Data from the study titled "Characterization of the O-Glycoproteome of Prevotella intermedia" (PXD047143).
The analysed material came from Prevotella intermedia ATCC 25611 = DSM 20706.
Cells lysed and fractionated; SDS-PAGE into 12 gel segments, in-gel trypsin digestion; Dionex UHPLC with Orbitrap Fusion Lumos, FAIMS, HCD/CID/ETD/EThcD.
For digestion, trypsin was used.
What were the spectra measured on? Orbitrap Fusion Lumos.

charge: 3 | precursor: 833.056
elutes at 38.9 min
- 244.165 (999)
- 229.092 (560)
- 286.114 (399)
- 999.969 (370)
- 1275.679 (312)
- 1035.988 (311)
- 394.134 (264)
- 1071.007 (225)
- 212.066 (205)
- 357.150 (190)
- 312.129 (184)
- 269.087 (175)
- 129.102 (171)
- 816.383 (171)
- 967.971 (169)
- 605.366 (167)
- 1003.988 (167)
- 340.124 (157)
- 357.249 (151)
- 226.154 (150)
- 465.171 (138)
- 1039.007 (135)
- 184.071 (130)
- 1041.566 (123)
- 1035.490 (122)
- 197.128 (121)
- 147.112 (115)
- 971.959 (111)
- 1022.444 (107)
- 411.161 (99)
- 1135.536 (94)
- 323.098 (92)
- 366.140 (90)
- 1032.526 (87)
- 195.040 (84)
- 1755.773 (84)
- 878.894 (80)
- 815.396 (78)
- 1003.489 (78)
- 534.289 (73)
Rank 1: NNGAAAGDEM[+15.9949]AGFPHHALDTFLPK 90%
Elemental formula: C109H161N31O35S | Calculated monoisotopic mass: 2496.1492 Da | Matched intensity: 69% | Organism: Prevotella intermedia | Residues whose order the peaks leave open: G7-F13, P14-H15, H16-D19, T20-F21
Annotated peaks:
mz,ion
244.17,y(2)
229.09,b(2)
286.11,b(3)
999.97,y(18)^2
1275.68,y(11)
1071.01,y(20)^2
212.07,b(2)-NH3
357.15,b(4)
269.09,b(3)-NH3
129.10,y(1)-H2O
967.97,y(18)-CH4SO^2
605.37,y(5)
1003.99,y(19)-CH4SO^2 iso1
340.12,b(4)-NH3
357.25,y(3)
226.15,y(2)-H2O
1039.01,y(20)-CH4SO^2
1041.57,y(9)
1035.49,y(19)^2
147.11,y(1)
411.16,b(5)-NH3
1003.49,y(19)-CH4SO^2